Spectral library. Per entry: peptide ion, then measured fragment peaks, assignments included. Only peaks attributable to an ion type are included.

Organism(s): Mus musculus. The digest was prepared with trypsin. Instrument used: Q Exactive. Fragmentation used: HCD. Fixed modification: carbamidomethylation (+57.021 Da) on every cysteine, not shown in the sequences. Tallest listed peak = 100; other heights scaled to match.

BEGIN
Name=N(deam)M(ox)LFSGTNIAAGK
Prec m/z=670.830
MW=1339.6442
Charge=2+
Ion m/z | I(rel) | annotation
263.069 | 100 | b2
818.436 | 37 | y9
376.153 | 29 | b3
965.504 | 26 | y10
346.208 | 19 | y4
246.043 | 16 | b2-NH3
275.171 | 15 | y3
204.134 | 13 | y2
1078.590 | 12 | y11
731.404 | 11 | y8
129.102 | 9 | y1-H2O
199.071 | 9 | b2-CH4SO
120.081 | 8 | immonium F
312.154 | 6 | b3-CH4SO
147.113 | 6 | y1
573.334 | 5 | y6
459.290 | 5 | y5
130.086 | 4 | y1-NH3
245.059 | 3 | b2-H2O
947.496 | 3 | y10-H2O
348.158 | 2 | a3
358.142 | 2 | b3-H2O
386.203 | 2 | GTNI internal
674.380 | 2 | y7
235.108 | 2 | FS internal
800.425 | 2 | y9-H2O
273.119 | 2 | GTN internal
END
Probability correct: 0.99